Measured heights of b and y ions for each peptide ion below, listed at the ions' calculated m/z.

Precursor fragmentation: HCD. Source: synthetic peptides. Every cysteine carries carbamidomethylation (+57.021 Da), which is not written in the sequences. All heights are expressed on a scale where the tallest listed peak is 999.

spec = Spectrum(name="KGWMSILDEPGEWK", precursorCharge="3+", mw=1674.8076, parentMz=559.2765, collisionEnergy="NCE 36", mz_values=np.array([147.113, 186.124, 308.658, 333.192, 372.203, 462.235, 503.243, 519.256, 590.276, 616.309, 703.360, 745.352, 816.444, 860.378, 931.471, 973.463]), intensity_values=np.array([140, 10, 280, 460, 70, 30, 140, 220, 290, 999, 509, 90, 70, 280, 190, 80]), ion=["y1", "b2", "y5²⁺", "y2", "b3", "y3", "b4", "y4", "b5", "y5", "b6", "y6", "b7", "y7", "b8", "y8"])

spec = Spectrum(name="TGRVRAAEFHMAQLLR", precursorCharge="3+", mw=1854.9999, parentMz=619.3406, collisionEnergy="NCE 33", mz_values=np.array([158.092, 159.076, 175.119, 285.677, 288.203, 315.178, 356.714, 401.287, 414.246, 421.236, 434.745, 494.770, 508.279, 529.346, 563.299, 600.383, 608.319, 628.819, 643.837, 664.338, 728.367, 731.423, 771.422, 784.909, 841.464, 868.482, 988.532, 1015.551]), intensity_values=np.array([120, 50, 999, 120, 150, 60, 50, 50, 30, 400, 230, 70, 140, 140, 430, 619, 140, 130, 50, 230, 490, 669, 290, 280, 300, 190, 30, 170]), ion=["b3²⁺", "b2", "y1", "b5²⁺", "y2", "b3", "b7²⁺", "y3", "b4", "b8²⁺", "y7²⁺", "b9²⁺", "y8²⁺", "y4", "b10²⁺", "y5", "y10²⁺", "b11²⁺", "y11²⁺", "b12²⁺", "b13²⁺", "y6", "y13²⁺", "b14²⁺", "b8", "y7", "b9", "y8"])

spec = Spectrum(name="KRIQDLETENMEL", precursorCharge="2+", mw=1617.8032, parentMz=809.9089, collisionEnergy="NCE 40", mz_values=np.array([132.102, 261.145, 285.203, 398.287, 442.253, 492.777, 526.346, 557.299, 614.320, 641.373, 754.457, 883.500, 984.547, 1113.590, 1227.633, 1358.673]), intensity_values=np.array([230, 50, 180, 50, 90, 120, 200, 80, 120, 999, 300, 569, 110, 340, 320, 40]), ion=["y1", "y2", "b2", "b3", "b7²⁺", "b8²⁺", "b4", "b9²⁺", "b10²⁺", "b5", "b6", "b7", "b8", "b9", "b10", "b11"])

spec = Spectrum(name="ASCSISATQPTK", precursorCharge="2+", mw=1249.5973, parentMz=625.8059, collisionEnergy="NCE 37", mz_values=np.array([147.113, 159.076, 248.160, 319.107, 345.213, 406.139, 473.272, 574.320, 645.357, 732.389, 845.473, 932.505, 1092.535]), intensity_values=np.array([110, 170, 120, 50, 999, 40, 40, 120, 140, 629, 180, 240, 30]), ion=["y1", "b2", "y2", "b3", "y3", "b4", "y4", "y5", "y6", "y7", "y8", "y9", "y10"])

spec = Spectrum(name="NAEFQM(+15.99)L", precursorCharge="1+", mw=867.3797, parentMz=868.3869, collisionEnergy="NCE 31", mz_values=np.array([132.102, 186.087, 279.137, 315.130, 407.196, 462.198, 554.264, 590.257]), intensity_values=np.array([30, 849, 759, 999, 260, 270, 150, 130]), ion=["y1", "b2", "y2", "b3", "y3", "b4", "y4", "b5"])